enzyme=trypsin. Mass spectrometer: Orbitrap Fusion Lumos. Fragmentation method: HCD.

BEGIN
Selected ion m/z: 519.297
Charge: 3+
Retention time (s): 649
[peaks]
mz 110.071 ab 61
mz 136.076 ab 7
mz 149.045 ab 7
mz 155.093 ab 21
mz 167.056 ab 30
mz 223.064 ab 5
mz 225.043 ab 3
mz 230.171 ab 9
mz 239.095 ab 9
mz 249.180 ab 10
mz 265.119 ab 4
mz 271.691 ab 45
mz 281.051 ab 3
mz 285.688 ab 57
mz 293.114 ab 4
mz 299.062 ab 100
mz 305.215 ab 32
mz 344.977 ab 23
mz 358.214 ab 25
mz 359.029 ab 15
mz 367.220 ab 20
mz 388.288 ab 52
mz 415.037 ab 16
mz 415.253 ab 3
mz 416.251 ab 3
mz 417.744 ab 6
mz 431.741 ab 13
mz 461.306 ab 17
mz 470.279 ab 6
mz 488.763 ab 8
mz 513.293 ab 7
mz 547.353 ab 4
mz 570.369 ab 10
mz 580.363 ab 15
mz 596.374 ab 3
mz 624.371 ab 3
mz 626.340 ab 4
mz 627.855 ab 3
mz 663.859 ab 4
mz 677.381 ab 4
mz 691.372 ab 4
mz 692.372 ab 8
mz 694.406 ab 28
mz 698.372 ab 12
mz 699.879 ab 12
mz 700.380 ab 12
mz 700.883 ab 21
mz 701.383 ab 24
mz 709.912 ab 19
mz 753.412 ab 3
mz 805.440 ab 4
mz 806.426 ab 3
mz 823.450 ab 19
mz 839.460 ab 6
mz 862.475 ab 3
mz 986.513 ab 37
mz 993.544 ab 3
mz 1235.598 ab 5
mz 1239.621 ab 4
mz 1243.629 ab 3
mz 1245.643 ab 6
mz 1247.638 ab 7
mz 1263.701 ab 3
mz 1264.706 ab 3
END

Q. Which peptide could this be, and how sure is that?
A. HK[+304.2071]YENK[+304.2071]E
Probability: 0.98

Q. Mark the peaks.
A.
| m/z | ion |
|---|---|
| 110.071 | imm. H |
| 285.688 | b2++ |
| 986.513 | y5 |
| 305.215 | cleaved tag |
| 694.406 | y3 |
| 358.214 | b3-H2O++ |
| 367.220 | b3++ |
| 823.450 | y4 |
| 709.912 | y6++ |
| 580.363 | y2 |
| 431.741 | b4++ |
| 570.369 | b2 |
| 488.763 | b5++ |
| 136.076 | imm. Y |
| 513.293 | precursor-H2O+++ |
| 839.460 | int K[+304.2071]YEN |
| 805.440 | y4-H2O |
| 677.381 | y3-NH3 |
| 862.475 | b4 |
| 806.426 | y4-NH3 |

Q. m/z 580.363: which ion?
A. m/z 580.363 is identified as y2, representing the last 2 residues (KE), charge 1+.

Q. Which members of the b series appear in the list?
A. b2, b3, b4 and b5.